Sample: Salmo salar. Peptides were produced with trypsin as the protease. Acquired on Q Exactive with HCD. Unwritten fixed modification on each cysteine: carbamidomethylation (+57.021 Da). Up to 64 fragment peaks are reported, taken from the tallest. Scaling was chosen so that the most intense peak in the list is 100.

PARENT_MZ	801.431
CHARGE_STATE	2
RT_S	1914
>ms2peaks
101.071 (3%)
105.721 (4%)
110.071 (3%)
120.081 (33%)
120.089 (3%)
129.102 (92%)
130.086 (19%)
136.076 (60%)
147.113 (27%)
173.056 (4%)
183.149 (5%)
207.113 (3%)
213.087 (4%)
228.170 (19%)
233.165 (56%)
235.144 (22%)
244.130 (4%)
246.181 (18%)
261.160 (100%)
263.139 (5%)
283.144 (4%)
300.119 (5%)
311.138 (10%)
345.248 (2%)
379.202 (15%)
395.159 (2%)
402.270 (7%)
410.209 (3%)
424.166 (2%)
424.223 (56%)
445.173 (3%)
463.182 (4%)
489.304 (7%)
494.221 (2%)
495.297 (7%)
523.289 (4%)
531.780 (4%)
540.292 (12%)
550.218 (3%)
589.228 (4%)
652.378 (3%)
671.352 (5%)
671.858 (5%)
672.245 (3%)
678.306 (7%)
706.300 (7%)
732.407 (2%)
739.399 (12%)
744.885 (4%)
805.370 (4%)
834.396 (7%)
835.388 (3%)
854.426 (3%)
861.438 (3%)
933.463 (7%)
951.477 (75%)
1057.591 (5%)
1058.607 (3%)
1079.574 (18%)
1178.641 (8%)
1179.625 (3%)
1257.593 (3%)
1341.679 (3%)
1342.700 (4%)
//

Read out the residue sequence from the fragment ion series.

With a charge of 2+, the precursor at m/z 801.431 amounts to 1600.847 Da as a neutral molecule.

y series, C-terminal residue first, counted from water plus a proton (19.018):
y1 147.113: +128.095 = K
y2 246.181: +99.068 = V
y3 345.248: +99.067 = V
y4 402.270: +57.022 = G
y5 489.304: +87.034 = S
y7 739.399: +250.095 = maybe S + Y; order not shown
y8 854.426: +115.027 = D
y9 951.477: +97.051 = P
y10 1079.574: +128.097 = K
y11 1178.641: +99.067 = V
Beyond the last y ion, up to the whole peptide (MH+): 423.21 = a gap (residues unknown)

Start at 1.007 (a proton) and follow the b series from the N-terminus:
b2 261.160: +260.153 = maybe F + L/I; order not shown
b3 424.223: +163.063 = Y
b4 523.289: +99.066 = V

So far the sequence reads <260.153>YVKPD<250.095>SGVVK, with masses in place of the unread parts.

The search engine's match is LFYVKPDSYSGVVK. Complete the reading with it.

The gap of 260.153 is LF, calculated 260.152.
The gap of 250.095 is SY, calculated 250.095.
Total: 1600.850 Da calculated, 1600.847 Da from the precursor.

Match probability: 99%
Identified fragments:
147.113 y1
246.181 y2
345.248 y3
402.270 y4
489.304 y5
739.399 y7
854.426 y8
951.477 y9
1079.574 y10
540.292 y10^2
1178.641 y11
671.352 y12^2
744.885 y13^2
261.160 b2
424.223 b3
523.289 b4
129.102 y1-H2O
130.086 y1-NH3
228.170 y2-H2O
531.780 y10-NH3^2
933.463 b8-NH3
233.165 a2
495.297 a4
213.087 internal-PD
235.144 internal-YV-CO
244.130 internal-SGV
263.139 internal-YV
283.144 internal-FY-CO
300.119 internal-PDS
311.138 internal-FY
395.159 internal-SYSG
410.209 internal-FYV
463.182 internal-PDSY
550.218 internal-PDSYS
120.081 F immonium
136.076 Y immonium
671.858 y12^2 13C